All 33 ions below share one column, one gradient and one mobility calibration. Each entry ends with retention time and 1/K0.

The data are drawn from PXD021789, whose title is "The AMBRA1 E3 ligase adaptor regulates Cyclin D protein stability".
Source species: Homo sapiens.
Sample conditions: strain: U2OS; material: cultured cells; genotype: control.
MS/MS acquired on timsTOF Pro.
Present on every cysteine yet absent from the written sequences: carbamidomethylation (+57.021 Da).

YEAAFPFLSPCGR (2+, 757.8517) RT 26.3 min; 1/K0 = 1.012
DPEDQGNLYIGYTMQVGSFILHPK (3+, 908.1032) RT 35.1 min; 1/K0 = 1.115
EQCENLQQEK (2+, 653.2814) RT 0.2 min; 1/K0 = 0.932
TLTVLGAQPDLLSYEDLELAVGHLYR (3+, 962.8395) RT 37.9 min; 1/K0 = 1.139
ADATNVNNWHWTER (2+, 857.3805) RT 16.3 min; 1/K0 = 1.076
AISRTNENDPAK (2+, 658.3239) RT 11.8 min; 1/K0 = 0.972
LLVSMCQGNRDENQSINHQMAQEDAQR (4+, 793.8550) RT 15.3 min; 1/K0 = 0.983
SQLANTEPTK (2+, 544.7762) RT 2.6 min; 1/K0 = 0.864
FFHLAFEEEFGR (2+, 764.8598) RT 26.0 min; 1/K0 = 1.043
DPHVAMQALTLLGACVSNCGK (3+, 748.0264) RT 29.7 min; 1/K0 = 1.016
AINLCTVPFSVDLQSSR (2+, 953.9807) RT 28.2 min; 1/K0 = 1.145
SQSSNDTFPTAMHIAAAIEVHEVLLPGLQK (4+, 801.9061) RT 33.5 min; 1/K0 = 1.050
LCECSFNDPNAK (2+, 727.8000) RT 10.1 min; 1/K0 = 0.988
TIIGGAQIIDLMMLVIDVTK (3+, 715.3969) RT 47.1 min; 1/K0 = 0.977
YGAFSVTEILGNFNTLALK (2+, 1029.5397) RT 38.8 min; 1/K0 = 1.226
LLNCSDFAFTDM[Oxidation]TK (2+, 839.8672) RT 21.3 min; 1/K0 = 1.092
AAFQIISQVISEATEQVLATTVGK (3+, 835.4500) RT 47.1 min; 1/K0 = 1.058
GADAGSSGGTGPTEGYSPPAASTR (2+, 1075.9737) RT 11.0 min; 1/K0 = 1.170
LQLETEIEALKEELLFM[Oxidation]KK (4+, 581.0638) RT 33.1 min; 1/K0 = 0.855
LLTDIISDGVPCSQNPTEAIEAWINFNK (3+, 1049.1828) RT 39.7 min; 1/K0 = 1.107
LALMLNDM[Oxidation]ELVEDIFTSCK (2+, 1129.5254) RT 36.8 min; 1/K0 = 1.255
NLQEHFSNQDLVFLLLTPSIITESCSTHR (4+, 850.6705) RT 37.7 min; 1/K0 = 1.043
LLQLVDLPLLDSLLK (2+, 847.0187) RT 43.8 min; 1/K0 = 1.101
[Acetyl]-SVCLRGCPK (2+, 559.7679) RT 10.9 min; 1/K0 = 0.910
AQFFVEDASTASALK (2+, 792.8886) RT 21.0 min; 1/K0 = 1.071
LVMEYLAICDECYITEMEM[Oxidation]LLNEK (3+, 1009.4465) RT 42.0 min; 1/K0 = 1.153
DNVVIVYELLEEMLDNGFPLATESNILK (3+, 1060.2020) RT 47.1 min; 1/K0 = 1.115
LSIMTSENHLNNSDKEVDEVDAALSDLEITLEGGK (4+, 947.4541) RT 36.9 min; 1/K0 = 1.113
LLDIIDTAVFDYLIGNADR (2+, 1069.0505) RT 43.0 min; 1/K0 = 1.217
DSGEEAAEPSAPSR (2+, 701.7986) RT 5.8 min; 1/K0 = 0.935
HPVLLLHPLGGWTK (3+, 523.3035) RT 22.0 min; 1/K0 = 0.862
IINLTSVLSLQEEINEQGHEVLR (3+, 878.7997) RT 33.8 min; 1/K0 = 1.098
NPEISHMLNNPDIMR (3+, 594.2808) RT 20.0 min; 1/K0 = 0.895